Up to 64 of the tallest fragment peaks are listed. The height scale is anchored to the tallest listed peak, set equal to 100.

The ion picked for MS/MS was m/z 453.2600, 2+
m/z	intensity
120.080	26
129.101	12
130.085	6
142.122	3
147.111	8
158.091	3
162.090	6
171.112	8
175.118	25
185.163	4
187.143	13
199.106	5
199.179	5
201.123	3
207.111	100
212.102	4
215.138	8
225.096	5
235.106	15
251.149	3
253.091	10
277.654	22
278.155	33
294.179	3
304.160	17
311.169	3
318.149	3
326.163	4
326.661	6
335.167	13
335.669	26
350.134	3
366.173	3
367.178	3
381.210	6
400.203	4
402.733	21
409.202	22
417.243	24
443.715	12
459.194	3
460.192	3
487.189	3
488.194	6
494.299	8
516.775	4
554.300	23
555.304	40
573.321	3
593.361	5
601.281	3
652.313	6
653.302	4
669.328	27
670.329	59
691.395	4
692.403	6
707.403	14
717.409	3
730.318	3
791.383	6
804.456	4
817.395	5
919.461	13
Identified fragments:
m/z 147.111: y1 +K
m/z 294.179: y2 +F
m/z 381.210: y3 +S
m/z 494.299: y4 +I
m/z 593.361: y5 +V
m/z 707.403: y6 +N
m/z 804.456: y7 +P
m/z 402.733: y7++
m/z 199.106: b2 +TP
m/z 129.101: y1-H2O
m/z 130.085: y1-NH3
m/z 171.112: a2
m/z 120.080: imm. F
Interpretation: TPNVISFK, high
Formula: C42H68N10O12
Calculated mass: 904.5018 Da
Mass error: +4.0 ppm
Bonds covered: 7 of 7
Species: Caenorhabditis elegans
Order taken from the database: none

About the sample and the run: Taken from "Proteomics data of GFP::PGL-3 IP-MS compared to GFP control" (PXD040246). Source organism: Caenorhabditis elegans. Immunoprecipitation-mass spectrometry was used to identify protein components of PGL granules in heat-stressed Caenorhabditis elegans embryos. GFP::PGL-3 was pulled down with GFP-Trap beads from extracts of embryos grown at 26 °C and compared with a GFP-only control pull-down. The sample: material: embryos; treatment: heat stress (26 °C); extract: GFP-Trap immunoprecipitation. Digestion protease: trypsin. Mass spectrometer Orbitrap Exploris 480, fragmentation HCD.